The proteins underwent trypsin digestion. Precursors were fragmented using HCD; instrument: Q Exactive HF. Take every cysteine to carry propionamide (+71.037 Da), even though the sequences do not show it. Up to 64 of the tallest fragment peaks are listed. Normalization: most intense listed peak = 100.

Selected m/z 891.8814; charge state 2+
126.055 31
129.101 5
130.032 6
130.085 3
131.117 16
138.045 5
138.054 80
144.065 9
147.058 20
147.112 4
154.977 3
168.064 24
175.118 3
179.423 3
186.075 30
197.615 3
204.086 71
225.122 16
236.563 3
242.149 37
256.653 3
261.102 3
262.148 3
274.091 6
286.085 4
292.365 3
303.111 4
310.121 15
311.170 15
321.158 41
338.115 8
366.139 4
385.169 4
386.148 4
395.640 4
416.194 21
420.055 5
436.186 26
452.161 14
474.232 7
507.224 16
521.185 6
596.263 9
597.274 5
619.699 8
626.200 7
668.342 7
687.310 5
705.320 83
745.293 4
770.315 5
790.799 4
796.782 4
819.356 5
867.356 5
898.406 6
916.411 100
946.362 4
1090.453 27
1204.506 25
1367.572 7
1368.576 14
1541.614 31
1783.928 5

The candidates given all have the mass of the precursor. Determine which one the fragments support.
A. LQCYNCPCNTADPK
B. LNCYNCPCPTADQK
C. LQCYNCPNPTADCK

Answer C: LQCYNCPNPTADCK.

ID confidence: 99%
What each peak is:
| m/z | ion |
|---|---|
| 129.101 | y1-H2O |
| 130.085 | y1-NH3 |
| 147.112 | y1 |
| 225.122 | b2-NH3 |
| 242.149 | b2 |
| 303.111 | int QC |
| 310.121 | int CY-CO |
| 321.158 | y2 |
| 338.115 | int CY |
| 385.169 | int PTAD |
| 386.148 | int NCP |
| 416.194 | b3 |
| 436.186 | y3 |
| 452.161 | int CYN |
| 507.224 | y4 |
| 596.263 | int PNPTAD |
| 626.200 | int CYNC |
| 687.310 | y6-H2O |
| 705.320 | y6 |
| 819.356 | y7 |
| 867.356 | b6 |
| 898.406 | y8-H2O |
| 916.411 | y8 |
| 1090.453 | y9 |
| 1204.506 | y10 |
| 1367.572 | y11 |
| 1541.614 | y12 |